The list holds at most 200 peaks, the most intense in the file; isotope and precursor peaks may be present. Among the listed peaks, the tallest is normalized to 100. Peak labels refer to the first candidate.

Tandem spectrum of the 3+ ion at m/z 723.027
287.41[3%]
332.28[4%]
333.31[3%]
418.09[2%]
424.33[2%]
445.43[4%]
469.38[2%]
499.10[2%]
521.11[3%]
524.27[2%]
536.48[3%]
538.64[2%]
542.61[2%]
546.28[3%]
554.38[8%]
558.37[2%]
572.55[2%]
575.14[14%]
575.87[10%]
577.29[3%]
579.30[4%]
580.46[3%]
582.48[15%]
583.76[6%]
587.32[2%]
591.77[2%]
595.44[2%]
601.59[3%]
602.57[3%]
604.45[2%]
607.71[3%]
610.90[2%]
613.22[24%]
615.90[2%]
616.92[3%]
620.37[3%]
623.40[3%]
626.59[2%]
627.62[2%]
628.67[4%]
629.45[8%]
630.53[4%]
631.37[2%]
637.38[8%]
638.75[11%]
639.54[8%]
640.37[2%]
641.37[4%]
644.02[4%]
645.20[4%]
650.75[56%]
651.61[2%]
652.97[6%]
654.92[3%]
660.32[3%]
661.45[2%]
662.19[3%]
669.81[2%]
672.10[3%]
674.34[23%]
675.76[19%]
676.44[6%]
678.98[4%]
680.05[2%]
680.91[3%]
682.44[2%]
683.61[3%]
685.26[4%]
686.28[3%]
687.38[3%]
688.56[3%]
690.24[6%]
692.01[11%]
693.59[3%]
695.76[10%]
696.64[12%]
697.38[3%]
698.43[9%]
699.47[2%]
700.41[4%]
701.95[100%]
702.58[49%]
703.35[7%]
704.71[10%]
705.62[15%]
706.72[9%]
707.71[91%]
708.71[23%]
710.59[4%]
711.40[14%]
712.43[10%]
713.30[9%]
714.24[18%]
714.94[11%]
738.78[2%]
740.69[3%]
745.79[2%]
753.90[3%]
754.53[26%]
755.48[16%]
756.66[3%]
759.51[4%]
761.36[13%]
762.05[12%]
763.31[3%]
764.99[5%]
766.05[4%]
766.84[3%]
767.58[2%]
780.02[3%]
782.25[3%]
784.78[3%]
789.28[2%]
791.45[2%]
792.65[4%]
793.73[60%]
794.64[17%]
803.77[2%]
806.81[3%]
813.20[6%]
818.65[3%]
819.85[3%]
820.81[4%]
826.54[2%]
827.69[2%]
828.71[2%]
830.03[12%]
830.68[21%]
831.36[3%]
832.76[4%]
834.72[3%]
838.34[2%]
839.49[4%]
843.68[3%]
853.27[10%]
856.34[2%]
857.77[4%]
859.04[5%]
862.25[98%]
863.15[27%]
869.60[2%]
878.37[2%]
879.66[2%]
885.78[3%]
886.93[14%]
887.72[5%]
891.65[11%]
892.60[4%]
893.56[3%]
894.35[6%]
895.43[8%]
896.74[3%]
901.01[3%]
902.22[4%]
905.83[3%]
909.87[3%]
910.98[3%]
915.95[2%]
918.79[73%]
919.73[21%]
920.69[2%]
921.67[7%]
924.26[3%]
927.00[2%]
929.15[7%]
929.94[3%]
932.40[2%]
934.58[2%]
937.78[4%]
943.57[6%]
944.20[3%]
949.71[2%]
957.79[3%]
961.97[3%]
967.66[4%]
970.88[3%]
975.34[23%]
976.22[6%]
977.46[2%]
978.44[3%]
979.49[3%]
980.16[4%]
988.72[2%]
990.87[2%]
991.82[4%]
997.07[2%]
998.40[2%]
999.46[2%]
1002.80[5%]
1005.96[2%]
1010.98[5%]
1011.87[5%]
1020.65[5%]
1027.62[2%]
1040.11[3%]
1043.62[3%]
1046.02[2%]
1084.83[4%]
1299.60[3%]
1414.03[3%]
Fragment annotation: 891.65 y7, 707.71 y12²⁺, 793.73 y14²⁺ +GD, 862.25 y15²⁺ +H, 575.14 y15³⁺, 918.79 y16²⁺ +I, 975.34 y17²⁺ +I, 650.75 y17³⁺, 332.28 b3 +FAI, 582.48 b5 +IH, 754.53 b7 +GD, 638.75 b12²⁺, 698.43 y12-H2O²⁺, 755.48 b7 M+1, 892.60 y7 M+1
Rank 1: FAIIHGDGPRPDVTFYSM(+15.99)K (0.98)
Elemental formula: C99H147N25O28S
Theoretical neutral mass: 2166.0568 Da
Share of listed intensity explained: 33%
Order not shown by the fragments: F1-A2, G6-D7, G8-D12, V13-K19

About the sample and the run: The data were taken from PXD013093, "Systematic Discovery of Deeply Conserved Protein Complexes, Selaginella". Derived from Selaginella moellendorffii. Sample conditions: run type: fraction series; material: green tissue; extract: native protein extract, size exclusion chromatography; fraction: SEC fraction 05. Enzymatic digestion was performed using trypsin. Instrument of acquisition: Orbitrap Fusion Lumos. Fragment masses are of low resolution, good to about 0.5 m/z.